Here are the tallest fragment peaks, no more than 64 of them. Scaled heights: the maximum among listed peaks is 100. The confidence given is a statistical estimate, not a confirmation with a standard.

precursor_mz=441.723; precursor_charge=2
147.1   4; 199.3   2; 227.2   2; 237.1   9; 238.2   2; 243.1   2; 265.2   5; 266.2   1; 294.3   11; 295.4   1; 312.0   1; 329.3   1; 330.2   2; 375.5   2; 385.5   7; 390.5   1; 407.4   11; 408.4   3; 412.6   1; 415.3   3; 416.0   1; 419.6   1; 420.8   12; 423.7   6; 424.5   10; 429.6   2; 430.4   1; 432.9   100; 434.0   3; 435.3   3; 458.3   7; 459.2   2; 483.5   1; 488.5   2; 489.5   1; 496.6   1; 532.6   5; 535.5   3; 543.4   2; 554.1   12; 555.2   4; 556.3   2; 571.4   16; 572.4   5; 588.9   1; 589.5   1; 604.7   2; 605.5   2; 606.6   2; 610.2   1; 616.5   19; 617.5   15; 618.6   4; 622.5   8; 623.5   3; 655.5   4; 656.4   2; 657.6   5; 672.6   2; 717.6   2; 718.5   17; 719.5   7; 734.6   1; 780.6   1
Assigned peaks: y(1) +K (147.1), y(2) +F (294.3), y(3) +L (407.4), y(4) +Q (535.5), y(5) +S (622.5), b(2)-18 (243.1), b(4)-18 (458.3), b(5)-18 (571.4), b(6)-18 (718.5), p-18^2+ (432.9), y(3) M+1 (408.4), y(5) M+1 (623.5)
Ranking:
  EMSQLFK (very likely)
Molecular formula: C39H63N9O12S
Monoisotopic mass: 881.4317 Da
Matched intensity: 49%
Observed mass: 881.431 Da

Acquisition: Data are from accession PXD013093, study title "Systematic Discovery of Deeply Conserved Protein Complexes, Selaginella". Taxon: Selaginella moellendorffii. Recorded for this sample: run type: fraction series; material: green tissue; extract: native protein extract, size exclusion chromatography; fraction: SEC fraction 23. Cleavage enzyme: trypsin. Instrument used: Orbitrap Fusion Lumos. Fragment tolerance: 0.5 m/z.